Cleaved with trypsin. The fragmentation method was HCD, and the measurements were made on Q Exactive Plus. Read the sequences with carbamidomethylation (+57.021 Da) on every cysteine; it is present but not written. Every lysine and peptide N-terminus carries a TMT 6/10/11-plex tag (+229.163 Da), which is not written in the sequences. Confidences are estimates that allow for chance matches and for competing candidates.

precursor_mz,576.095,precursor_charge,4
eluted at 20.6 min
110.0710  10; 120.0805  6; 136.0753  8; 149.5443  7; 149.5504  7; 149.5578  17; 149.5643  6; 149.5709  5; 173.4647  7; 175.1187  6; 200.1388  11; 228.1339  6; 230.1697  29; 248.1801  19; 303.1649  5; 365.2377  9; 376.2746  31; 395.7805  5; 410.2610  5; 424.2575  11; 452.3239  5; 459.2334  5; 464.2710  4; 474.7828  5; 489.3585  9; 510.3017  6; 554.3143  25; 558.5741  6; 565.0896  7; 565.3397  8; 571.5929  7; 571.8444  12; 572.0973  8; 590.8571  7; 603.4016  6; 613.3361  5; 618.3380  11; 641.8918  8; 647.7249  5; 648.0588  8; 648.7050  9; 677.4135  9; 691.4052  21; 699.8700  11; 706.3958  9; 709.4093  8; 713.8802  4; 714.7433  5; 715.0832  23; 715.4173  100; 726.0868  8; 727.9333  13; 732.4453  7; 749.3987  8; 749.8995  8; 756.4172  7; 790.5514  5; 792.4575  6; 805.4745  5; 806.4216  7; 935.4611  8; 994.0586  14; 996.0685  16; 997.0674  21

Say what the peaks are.
376.2746  y1
230.1697  whole tag
727.9333  y9++
571.8444  parent-NH3++++
424.2575  b3++
699.8700  b8++
618.3380  b7++
677.4135  y8++
136.0753  immonium Y
572.0973  parent-NH3++++ 13C
641.8918  y7++
648.0588  y11+++ 13C
571.5929  parent-H2O++++
756.4172  b9++
510.3017  b5++
792.4575  y10++
474.7828  b4++
452.3239  y4++
647.7249  y11+++
790.5514  y3
395.7805  y3++

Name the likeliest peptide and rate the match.
MKETAESYLGKK
Confidence in the match: high, 99%

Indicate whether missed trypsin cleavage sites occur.
2, namely after K2 and K11.

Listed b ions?
b3, b4, b5, b7, b8 and b9.

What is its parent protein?
Endoplasmic reticulum chaperone BiP (CTHT_0044200, G0S916, Chaetomium thermophilum), residues 163 to 174.